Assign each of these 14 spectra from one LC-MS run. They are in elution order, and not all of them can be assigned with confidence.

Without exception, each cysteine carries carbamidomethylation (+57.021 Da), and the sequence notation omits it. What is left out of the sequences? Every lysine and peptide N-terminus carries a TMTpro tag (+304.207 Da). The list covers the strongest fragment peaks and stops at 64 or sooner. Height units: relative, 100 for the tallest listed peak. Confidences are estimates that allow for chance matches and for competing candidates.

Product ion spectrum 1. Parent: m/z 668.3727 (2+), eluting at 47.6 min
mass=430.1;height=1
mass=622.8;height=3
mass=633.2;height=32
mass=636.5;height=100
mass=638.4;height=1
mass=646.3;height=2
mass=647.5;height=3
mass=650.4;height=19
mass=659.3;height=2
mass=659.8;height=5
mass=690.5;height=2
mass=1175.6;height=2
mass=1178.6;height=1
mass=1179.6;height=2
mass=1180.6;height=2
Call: M[+15.9949]AANSPVGLR (60%)
Ion assignments: -

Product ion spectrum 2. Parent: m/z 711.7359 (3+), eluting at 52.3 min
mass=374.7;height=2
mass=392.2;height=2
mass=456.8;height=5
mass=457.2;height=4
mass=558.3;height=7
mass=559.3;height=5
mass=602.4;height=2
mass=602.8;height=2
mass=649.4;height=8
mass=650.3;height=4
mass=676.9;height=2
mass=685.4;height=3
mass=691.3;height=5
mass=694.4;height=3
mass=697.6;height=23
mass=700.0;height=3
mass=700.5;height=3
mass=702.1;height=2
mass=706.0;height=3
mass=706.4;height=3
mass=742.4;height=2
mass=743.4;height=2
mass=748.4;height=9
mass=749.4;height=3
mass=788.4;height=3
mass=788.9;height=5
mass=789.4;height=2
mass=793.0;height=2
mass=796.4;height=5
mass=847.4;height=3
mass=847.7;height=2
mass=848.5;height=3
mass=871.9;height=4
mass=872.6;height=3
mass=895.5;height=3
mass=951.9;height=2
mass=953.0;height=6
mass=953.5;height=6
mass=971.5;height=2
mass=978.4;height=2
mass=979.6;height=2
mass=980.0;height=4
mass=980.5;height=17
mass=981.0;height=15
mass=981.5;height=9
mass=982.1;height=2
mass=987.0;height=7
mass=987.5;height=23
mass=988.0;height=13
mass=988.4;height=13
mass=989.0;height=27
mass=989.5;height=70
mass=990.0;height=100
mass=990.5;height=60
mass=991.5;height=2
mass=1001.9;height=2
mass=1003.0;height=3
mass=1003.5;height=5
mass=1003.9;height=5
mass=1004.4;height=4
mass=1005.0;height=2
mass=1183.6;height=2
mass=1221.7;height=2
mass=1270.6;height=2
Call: SGTVVVSGTEVVRPTGQR (90%)
Ion assignments: 980.5 b17++, 748.4 b5, 649.4 b4, 558.3 y5, 650.3 b4 isotope, 749.4 b5 isotope, 895.5 y8-NH3, 788.4 b13++, 847.4 b6, 1221.7 b10, 392.2 b1

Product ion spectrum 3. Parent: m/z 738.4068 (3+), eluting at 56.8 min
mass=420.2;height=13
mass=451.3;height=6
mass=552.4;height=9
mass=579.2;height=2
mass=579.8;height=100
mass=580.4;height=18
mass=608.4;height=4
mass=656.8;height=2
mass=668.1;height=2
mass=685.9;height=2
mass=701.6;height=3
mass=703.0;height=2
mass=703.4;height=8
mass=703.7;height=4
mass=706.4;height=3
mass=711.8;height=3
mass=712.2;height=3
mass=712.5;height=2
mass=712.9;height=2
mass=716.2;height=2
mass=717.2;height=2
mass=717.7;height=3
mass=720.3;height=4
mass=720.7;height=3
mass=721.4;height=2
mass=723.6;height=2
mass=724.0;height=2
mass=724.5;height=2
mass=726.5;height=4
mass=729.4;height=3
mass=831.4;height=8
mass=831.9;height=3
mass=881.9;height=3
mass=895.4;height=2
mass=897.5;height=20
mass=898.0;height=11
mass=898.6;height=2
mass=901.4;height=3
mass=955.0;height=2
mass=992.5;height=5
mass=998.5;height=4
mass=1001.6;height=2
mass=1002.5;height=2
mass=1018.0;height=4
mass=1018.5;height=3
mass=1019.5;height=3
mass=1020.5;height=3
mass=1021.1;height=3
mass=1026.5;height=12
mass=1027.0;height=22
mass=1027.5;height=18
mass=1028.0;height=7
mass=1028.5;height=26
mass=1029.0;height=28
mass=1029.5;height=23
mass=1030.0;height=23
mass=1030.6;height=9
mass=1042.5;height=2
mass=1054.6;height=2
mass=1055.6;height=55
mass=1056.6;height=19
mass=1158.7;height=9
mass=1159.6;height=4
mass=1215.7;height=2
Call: DGRPVITDGPYGETK (90%)
Ion assignments: 579.8 b8++, 1055.6 y7, 897.5 y14++, 1056.6 y7 isotope, 420.2 b1, 552.4 y2, 1158.7 b8, 831.4 b13++, 451.3 y1, 998.5 y6, 1159.6 b8 isotope, 608.4 b9++, 901.4 y5, 881.9 b14++, 1215.7 b9

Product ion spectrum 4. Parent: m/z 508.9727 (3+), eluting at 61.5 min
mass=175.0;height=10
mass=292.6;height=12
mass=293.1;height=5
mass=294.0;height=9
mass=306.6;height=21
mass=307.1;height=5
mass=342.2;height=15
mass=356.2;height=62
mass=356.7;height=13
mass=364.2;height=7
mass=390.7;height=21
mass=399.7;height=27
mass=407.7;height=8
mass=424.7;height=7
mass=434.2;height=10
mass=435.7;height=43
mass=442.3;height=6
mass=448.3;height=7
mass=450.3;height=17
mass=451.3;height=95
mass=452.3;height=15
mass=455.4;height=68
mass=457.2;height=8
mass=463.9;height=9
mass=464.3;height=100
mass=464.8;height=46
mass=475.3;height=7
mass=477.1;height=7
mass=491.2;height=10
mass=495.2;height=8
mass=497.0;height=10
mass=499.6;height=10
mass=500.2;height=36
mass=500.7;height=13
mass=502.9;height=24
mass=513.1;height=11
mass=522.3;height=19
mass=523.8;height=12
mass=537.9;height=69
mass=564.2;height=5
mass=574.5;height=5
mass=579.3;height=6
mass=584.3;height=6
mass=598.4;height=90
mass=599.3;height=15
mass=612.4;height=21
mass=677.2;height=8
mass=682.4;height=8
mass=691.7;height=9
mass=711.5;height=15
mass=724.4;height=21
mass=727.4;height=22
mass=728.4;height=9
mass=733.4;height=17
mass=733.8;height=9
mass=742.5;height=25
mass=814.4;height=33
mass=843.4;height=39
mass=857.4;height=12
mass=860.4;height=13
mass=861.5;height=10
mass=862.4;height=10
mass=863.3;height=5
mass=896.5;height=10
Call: HGIVSEFK (80%); alternatively HGLVSEFK (20%)
I/L variants: identical fragment masses.
Ion assignments for the first candidate: 464.3 b6++, 451.3 y1, 598.4 y2, 537.9 b7++, 455.4 b6-H2O++, 356.2 b4++, 814.4 y4, 399.7 b5++, 502.9 prec-H2O+++, 727.4 y3, 306.6 b3++, 612.4 b3, 452.3 y1 isotope, 711.5 b4, 599.3 y2 isotope, 896.5 y5-NH3, 728.4 y3 isotope, 407.7 y4++, 457.2 y5++, 364.2 y3++, 448.3 y5-H2O++, 442.3 b1, 584.3 a3

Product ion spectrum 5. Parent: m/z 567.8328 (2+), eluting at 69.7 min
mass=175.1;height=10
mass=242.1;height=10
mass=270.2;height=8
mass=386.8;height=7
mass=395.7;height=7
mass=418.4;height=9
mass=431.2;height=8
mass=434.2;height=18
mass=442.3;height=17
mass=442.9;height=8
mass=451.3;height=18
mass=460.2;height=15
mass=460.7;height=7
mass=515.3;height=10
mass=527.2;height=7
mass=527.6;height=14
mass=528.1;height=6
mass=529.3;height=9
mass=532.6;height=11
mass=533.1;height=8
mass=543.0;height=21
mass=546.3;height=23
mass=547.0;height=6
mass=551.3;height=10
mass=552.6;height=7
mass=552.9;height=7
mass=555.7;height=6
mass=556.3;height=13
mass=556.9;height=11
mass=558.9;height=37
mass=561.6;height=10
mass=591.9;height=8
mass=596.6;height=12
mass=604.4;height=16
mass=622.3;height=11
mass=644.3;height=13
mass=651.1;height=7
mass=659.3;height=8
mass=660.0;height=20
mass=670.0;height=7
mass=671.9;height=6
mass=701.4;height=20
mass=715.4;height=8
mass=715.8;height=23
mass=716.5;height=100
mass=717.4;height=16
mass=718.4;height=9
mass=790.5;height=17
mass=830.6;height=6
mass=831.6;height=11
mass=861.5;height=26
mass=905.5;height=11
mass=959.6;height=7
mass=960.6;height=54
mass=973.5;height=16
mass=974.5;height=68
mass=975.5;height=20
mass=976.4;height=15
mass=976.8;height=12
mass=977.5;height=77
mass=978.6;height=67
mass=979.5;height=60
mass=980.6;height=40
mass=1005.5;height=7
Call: EGLWAVR (90%)
Ion assignments: 960.6 b6, 558.9 prec-H2O++, 861.5 b5, 701.4 y6, 434.2 b1, 790.5 b4, 604.4 b3, 644.3 y5, 175.1 y1

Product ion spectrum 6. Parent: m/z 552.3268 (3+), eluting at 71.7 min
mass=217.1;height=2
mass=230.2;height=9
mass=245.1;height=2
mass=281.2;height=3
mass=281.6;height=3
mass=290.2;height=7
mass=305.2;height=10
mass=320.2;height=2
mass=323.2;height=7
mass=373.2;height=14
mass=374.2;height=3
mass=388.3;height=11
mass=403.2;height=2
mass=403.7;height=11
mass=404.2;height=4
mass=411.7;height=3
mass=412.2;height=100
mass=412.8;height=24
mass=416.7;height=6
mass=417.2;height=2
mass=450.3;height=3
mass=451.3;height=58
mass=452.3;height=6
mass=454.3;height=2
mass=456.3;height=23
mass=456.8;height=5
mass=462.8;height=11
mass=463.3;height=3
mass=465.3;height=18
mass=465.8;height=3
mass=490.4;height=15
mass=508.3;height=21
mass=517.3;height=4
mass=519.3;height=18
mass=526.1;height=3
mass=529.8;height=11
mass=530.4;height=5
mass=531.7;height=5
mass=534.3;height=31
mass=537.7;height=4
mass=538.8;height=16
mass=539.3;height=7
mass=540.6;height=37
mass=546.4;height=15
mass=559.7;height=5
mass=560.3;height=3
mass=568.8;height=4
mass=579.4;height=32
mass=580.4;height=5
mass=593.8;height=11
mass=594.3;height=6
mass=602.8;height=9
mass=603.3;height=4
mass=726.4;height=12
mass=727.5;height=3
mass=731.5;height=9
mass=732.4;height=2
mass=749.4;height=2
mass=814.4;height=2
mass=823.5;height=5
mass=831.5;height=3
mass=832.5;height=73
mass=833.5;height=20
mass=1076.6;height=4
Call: TLPDTPFQK (99%)
Ion assignments: 412.2 y4++, 832.5 b5, 451.3 y1, 579.4 y2, 456.3 b6-H2O++, 833.5 b5 isotope, 465.3 b6++, 519.3 b2, 538.8 b7++, 546.4 prec-H2O+++, 726.4 y3, 593.8 b8-H2O++, 462.8 y5++, 529.8 b7-H2O++, 731.5 b4, 602.8 b8++, 290.2 y2++, 416.7 b5++, 452.3 y1 isotope, 580.4 y2 isotope, 823.5 y4, 568.8 y7++, 1076.6 b7, 727.5 y3 isotope, 814.4 b5-H2O, 732.4 b4 isotope

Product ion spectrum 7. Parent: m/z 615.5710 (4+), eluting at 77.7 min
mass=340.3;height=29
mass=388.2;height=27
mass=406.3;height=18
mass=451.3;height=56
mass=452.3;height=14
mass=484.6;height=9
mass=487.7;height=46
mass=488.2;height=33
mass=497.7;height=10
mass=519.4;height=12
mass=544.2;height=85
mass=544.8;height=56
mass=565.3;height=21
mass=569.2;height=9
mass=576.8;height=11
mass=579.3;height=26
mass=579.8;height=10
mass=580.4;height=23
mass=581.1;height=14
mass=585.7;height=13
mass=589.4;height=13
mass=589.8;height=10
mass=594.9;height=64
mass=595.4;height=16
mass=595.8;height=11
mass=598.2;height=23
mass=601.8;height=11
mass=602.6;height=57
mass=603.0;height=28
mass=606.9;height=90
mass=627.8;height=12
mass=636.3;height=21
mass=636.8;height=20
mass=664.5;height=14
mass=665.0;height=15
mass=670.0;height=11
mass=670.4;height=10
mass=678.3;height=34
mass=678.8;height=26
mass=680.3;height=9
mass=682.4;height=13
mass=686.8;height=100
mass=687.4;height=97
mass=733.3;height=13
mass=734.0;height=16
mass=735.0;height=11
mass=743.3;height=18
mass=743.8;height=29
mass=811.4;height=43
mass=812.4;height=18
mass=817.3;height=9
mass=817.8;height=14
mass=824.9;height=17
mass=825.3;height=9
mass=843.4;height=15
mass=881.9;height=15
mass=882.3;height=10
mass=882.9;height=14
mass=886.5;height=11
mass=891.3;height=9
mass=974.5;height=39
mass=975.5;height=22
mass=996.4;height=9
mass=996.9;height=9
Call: LTYEYLTNYDAENNK (99%)
Ion assignments: 686.8 y9++, 594.9 b7++, 451.3 y1, 811.4 b4, 974.5 b5, 579.3 y7++, 975.5 b5 isotope, 636.3 y8++, 565.3 y2, 812.4 b4 isotope, 743.3 y10++, 824.9 y11++, 452.3 y1 isotope, 733.3 b9++, 682.4 b3, 519.4 b2

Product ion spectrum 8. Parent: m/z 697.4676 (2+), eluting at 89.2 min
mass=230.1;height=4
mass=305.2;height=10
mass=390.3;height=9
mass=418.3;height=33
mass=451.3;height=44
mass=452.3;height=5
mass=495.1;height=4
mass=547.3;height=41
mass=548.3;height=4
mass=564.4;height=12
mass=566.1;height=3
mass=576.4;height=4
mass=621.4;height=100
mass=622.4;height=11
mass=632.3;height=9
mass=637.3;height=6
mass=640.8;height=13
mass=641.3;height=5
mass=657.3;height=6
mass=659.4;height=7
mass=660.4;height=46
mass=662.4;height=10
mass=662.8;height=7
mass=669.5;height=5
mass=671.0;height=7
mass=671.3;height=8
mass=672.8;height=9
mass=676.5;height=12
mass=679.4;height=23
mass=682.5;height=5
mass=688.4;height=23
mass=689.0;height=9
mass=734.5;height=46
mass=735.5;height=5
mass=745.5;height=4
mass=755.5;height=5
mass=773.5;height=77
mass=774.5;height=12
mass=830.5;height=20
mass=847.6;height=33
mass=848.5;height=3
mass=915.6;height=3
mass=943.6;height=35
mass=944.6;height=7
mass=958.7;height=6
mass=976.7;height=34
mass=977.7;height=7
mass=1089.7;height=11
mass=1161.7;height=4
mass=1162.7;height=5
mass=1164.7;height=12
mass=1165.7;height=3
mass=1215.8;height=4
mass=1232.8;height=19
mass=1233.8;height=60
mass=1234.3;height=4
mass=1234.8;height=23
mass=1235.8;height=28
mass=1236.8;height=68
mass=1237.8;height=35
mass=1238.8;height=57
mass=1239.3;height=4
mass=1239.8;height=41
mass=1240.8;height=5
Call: LELIGLK (50%); alternatively LELIGIK (50%)
I/L variants: identical fragment masses.
Ion assignments for the first candidate: 621.4 y3, 773.5 b4, 660.4 b3, 734.5 y4, 451.3 y1, 547.3 b2, 943.6 b6, 976.7 y6, 847.6 y5, 418.3 b1, 688.4 prec-H2O++, 830.5 b5, 564.4 y2, 774.5 b4 isotope, 622.4 y3 isotope, 390.3 a1, 632.3 a3, 977.7 y6 isotope, 944.6 b6 isotope, 958.7 y6-H2O, 735.5 y4 isotope, 452.3 y1 isotope, 755.5 b4-H2O, 548.3 b2 isotope, 745.5 a4, 848.5 y5 isotope, 915.6 a6

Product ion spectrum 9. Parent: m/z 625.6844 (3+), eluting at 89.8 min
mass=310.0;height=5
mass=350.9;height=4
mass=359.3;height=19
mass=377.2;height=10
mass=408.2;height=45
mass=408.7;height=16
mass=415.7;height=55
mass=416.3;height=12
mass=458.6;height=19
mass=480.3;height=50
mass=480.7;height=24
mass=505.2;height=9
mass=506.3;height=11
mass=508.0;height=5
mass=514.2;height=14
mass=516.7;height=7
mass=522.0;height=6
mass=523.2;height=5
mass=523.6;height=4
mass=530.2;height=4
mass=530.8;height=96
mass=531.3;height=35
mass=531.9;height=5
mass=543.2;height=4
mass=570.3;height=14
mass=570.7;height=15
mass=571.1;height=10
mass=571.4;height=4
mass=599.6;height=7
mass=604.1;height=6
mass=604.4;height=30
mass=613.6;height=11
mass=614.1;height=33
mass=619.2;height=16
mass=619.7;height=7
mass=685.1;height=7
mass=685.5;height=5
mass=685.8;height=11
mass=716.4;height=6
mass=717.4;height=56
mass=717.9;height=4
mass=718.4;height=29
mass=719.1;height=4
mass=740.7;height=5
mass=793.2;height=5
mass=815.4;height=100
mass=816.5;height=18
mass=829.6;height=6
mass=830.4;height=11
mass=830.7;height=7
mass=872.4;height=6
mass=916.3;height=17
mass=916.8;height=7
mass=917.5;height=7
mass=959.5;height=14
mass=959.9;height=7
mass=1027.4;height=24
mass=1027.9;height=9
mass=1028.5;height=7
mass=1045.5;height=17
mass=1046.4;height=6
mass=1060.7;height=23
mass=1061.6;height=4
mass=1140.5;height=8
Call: VAELLETPVIESDR (99%)
Ion assignments: 815.4 y7, 530.8 b7++, 717.4 b4, 480.3 b6++, 408.2 y7++, 604.4 b3, 1060.7 b7, 359.3 b4++ or y3-H2O, 458.6 y8++, 816.5 y7 isotope, 1045.5 y9, 916.3 y8, 619.2 y5, 514.2 y9-H2O++, 959.5 b6, 570.3 b8-H2O++, 830.4 b5, 685.8 b10++, 506.3 y4, 377.2 y3, 1046.4 y9 isotope, 1061.6 b7 isotope

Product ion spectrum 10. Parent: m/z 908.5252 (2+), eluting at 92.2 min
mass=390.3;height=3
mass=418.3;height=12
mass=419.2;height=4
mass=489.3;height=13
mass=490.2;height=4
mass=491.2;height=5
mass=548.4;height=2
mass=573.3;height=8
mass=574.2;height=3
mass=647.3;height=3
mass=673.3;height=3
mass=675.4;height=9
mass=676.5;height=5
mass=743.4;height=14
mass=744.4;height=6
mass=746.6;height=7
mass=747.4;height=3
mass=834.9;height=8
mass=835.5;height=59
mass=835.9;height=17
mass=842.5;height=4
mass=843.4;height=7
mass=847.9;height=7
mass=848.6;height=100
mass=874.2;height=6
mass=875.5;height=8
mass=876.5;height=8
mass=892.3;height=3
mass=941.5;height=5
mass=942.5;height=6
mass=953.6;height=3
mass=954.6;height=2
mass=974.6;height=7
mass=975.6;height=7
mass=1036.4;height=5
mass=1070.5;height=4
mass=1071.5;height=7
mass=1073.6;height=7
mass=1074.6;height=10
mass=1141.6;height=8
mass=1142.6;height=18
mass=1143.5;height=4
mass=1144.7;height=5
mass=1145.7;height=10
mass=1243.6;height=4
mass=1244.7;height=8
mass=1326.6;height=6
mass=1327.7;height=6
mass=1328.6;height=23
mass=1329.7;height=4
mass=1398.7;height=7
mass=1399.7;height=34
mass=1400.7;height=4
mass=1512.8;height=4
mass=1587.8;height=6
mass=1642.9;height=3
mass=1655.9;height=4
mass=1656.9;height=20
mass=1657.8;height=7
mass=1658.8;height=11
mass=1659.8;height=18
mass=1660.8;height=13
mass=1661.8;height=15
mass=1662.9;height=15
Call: LAWAEVVAVGQNVR (99%)
Ion assignments: 743.4 y7, 489.3 b2, 418.3 b1, 675.4 b3, 573.3 y5, 1141.6 y11, 875.5 b5, 746.6 b4, 1073.6 b7, 974.6 b6, 1398.7 y13, 744.4 y7 isotope, 1144.7 b8, 941.5 y9, 842.5 y8, 1070.5 y10, 419.2 b1 isotope, 1243.6 b9, 490.2 b2 isotope, 390.3 a1, 574.2 y5 isotope, 747.4 b4 isotope

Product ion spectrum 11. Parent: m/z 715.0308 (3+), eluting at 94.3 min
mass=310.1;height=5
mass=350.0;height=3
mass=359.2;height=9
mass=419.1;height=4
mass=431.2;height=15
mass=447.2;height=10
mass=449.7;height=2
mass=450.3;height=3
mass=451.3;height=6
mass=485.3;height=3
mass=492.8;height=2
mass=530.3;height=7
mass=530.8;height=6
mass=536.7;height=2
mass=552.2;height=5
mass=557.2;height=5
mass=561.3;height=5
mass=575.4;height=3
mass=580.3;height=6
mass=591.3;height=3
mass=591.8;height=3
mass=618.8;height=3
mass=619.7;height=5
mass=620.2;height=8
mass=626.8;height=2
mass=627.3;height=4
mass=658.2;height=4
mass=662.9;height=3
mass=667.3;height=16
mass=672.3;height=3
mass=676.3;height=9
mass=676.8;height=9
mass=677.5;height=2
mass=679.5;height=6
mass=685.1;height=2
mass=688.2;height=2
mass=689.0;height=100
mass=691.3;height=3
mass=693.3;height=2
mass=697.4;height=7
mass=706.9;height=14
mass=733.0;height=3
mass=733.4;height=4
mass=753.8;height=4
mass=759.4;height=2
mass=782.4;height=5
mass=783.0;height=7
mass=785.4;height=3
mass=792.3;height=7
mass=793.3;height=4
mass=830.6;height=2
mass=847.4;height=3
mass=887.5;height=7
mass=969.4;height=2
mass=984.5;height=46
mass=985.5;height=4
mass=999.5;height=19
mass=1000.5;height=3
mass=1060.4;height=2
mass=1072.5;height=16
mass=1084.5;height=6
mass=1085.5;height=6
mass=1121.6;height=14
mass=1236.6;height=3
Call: FADFLADPAVTADGCLR (90%)
Ion assignments: 984.5 b16++, 667.3 b10-H2O++, 431.2 y3-NH3, 676.8 b10++, 620.2 y5, 530.3 y10++, 792.3 y7, 1084.5 b7, 793.3 y7 isotope, 691.3 y6, 785.4 b4, 591.3 b8++, 969.4 b6

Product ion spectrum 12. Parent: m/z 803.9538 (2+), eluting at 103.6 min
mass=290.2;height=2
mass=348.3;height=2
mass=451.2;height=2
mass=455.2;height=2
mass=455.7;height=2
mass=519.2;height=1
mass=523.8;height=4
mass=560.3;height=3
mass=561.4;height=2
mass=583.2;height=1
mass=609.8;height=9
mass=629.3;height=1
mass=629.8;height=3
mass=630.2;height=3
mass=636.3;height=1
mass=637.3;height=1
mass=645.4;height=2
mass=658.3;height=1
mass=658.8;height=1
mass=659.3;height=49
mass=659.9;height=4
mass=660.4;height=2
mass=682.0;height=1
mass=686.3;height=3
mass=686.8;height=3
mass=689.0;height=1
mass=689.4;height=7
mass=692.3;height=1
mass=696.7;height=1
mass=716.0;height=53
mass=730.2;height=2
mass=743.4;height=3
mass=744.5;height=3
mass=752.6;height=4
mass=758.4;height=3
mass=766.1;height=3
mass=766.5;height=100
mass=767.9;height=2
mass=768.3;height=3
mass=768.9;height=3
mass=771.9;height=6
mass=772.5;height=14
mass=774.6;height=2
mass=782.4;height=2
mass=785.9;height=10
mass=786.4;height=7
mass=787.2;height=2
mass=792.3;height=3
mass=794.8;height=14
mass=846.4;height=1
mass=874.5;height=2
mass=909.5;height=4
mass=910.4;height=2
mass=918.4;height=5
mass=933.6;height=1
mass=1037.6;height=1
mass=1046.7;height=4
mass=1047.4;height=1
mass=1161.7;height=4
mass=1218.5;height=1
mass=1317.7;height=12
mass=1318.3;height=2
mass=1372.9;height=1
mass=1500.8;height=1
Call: AAIEPFLDGVLTG (90%)
Ion assignments: 794.8 prec-H2O++, 1317.7 b10, 786.4 b5, 689.4 b4, 918.4 y9, 1046.7 b7, 1161.7 b8, 768.3 b5-H2O, 758.4 a5, 560.3 b3, 290.2 y3

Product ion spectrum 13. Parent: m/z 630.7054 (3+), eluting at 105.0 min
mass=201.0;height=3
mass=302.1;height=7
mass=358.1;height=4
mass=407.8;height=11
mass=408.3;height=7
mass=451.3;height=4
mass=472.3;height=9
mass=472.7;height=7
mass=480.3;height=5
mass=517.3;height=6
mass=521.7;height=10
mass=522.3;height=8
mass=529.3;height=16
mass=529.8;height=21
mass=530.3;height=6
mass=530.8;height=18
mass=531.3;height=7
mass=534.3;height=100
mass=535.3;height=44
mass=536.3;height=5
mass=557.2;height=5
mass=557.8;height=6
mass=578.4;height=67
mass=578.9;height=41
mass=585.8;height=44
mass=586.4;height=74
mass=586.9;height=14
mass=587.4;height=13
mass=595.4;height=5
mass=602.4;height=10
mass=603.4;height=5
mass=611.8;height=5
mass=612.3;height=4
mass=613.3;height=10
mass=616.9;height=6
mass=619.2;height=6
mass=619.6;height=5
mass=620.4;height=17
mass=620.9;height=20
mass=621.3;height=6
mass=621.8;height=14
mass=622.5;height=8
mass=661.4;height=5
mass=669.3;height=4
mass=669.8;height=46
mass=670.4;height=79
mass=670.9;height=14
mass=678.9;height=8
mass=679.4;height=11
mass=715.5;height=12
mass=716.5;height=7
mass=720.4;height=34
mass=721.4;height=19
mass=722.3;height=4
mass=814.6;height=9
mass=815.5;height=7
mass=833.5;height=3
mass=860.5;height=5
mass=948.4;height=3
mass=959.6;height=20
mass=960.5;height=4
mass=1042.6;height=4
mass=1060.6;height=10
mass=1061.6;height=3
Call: ALILVENLSVPFDR (90%)
Ion assignments: 534.3 y4, 586.4 b8++, 669.8 b10-H2O++, 535.3 y4 isotope, 720.4 y6, 721.4 y6 isotope, 620.4 b9-H2O++, 529.3 b7++, 715.5 b4, 602.4 b3, 814.6 b5, 678.9 b10++, 716.5 b4 isotope, 517.3 y4-NH3, 603.4 b3 isotope, 833.5 y7

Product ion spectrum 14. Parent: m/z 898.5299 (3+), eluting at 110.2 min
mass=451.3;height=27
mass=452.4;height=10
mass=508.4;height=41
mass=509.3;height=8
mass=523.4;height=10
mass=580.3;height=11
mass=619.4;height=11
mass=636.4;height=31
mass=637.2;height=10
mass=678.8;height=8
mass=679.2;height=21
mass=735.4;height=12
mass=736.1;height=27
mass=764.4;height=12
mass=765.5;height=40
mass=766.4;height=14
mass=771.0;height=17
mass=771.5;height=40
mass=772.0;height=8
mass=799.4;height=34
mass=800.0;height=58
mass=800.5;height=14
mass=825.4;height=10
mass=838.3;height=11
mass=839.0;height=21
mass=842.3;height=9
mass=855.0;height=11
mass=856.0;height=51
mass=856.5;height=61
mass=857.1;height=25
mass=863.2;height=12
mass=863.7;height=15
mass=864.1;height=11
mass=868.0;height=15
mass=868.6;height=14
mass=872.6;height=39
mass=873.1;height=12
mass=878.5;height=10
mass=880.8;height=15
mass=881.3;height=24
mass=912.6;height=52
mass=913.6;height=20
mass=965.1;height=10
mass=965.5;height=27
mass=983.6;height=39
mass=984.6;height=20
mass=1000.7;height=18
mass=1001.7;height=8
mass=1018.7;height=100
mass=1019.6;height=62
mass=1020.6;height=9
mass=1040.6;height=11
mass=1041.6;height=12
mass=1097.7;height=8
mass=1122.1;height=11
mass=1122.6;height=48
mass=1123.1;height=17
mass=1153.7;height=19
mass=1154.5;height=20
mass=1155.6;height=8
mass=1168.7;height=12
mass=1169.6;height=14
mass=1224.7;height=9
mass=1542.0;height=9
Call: TLGELTVPLGALAGIAFEQGK (90%)
Ion assignments: 1018.7 b7, 1019.6 b7 isotope, 912.6 y5, 856.0 b15++, 1122.6 b20++, 508.4 y2, 765.5 y4, 983.6 y6, 799.4 b14++, 636.4 y3, 451.3 y1, 679.2 b11++, 913.6 y5 isotope, 984.6 y6 isotope, 1153.7 y8, 1000.7 b7-H2O, 771.0 b13++, 766.4 y4 isotope, 735.4 b12++, 619.4 y3-NH3, 965.1 b17++, 452.4 y1 isotope, 1224.7 y9, 509.3 y2 isotope, 1097.7 b8-H2O, 1001.7 b7-H2O isotope

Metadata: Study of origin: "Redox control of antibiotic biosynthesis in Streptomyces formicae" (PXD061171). Sample source (organism): Streptomyces formicae. The sample: material: whole-cell biomass; medium: SFM agar; time: 5 days growth. The proteins underwent trypsin digestion. Precursors were fragmented using CID; instrument: Orbitrap Eclipse. MS2 resolution: low (0.5 m/z tolerance).